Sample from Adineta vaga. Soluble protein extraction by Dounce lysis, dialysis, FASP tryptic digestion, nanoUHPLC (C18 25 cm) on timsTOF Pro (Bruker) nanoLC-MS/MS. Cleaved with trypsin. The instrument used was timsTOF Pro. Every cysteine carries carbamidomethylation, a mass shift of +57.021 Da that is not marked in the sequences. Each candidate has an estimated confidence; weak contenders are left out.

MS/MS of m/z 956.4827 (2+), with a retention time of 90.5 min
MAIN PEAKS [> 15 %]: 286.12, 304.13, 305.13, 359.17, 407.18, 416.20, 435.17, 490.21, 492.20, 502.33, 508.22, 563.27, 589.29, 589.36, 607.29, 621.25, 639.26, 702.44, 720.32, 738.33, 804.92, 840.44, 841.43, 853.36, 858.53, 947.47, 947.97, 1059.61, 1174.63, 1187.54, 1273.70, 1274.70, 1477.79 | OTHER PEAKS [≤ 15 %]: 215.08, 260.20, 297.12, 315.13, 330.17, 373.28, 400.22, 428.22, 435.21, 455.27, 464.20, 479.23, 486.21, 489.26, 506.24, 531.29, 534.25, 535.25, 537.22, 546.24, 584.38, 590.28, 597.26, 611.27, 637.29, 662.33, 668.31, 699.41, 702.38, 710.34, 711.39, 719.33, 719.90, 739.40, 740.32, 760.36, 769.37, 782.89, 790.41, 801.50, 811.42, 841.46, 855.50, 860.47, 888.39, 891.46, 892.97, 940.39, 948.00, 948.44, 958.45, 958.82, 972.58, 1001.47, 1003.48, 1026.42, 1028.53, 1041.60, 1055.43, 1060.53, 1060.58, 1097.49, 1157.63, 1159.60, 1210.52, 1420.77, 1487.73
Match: MTAMGFVDSNGVLSELIK
Estimated probability: 0.99
Modified residues: none
Formula: C83H138N20O27S2
Backbone bonds with an ion: 15 of 17
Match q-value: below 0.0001
Neutral mass: 1910.951 Da
Annotation:
- y11, 1174.63
- y5, 589.36
- b6, 639.26
- y12 iso1, 1274.70
- y6, 702.44
- y12, 1273.70
- b3-18, 286.12
- b6-18, 621.25
- y8, 858.53
- y10, 1059.61
- b7, 738.33
- precursor-17^2+, 947.97
- a4, 407.18
- y15^2+, 804.92
- y16^2+, 840.44
- b3, 304.13
- y4, 502.33
- y14, 1477.79
- precursor-18^2+, 947.47
- b8, 853.36
- b4, 435.17
- b7-18, 720.32
- b5, 492.20
- a6, 611.27
- y13, 1420.77
- y9, 972.58
- a5, 464.20
- y7, 801.50
- b2-18, 215.08
- b9, 940.39
- y14^2+, 739.40
- y10-18, 1041.60
- a7, 710.34
- b12, 1210.52
- y3, 373.28
- y13-17^2+, 702.38
- int(MGFV), 435.21
- y2, 260.20